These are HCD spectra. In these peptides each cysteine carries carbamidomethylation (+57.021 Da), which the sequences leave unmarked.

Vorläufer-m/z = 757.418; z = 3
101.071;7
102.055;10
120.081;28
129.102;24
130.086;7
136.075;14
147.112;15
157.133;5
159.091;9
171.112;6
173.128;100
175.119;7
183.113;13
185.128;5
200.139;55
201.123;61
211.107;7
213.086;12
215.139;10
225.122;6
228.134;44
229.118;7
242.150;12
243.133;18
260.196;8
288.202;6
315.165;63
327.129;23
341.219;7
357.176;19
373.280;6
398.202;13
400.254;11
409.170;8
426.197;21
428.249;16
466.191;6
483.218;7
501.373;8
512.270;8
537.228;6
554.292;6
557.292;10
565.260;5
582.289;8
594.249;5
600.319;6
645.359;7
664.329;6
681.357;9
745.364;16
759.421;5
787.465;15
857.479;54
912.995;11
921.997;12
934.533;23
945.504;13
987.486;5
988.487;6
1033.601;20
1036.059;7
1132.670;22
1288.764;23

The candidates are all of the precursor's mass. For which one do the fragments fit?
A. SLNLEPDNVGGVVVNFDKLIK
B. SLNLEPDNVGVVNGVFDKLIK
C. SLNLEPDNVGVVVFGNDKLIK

C, sequence SLNLEPDNVGVVVFGNDKLIK.

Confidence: 99%
Annotated peaks: {"immonium E": 102.055, "immonium F": 120.081, "y1-H2O": 129.102, "y1-NH3": 130.086, "y1": 147.112, "a2": 173.128, "b2-H2O": 183.113, "int LN-CO": 200.139, "b2": 201.123, "int PD": 213.086, "int LE-CO": 215.139, "int LE-H2O": 225.122, "int LN": 228.134, "int LE": 243.133, "y2": 260.196, "b3": 315.165, "int PDN": 327.129, "int LNL": 341.219, "int NLE": 357.176, "y3": 373.280, "a4": 400.254, "int PDNV": 426.197, "b4": 428.249, "int PDNVG": 483.218, "y4": 501.373, "b5": 557.292, "int PDNVGV": 582.289, "y7": 787.465, "y16^2": 857.479, "y17-H2O^2": 912.995, "y17^2": 921.997, "y8": 934.533, "y9": 1033.601, "y10": 1132.670, "y12": 1288.764}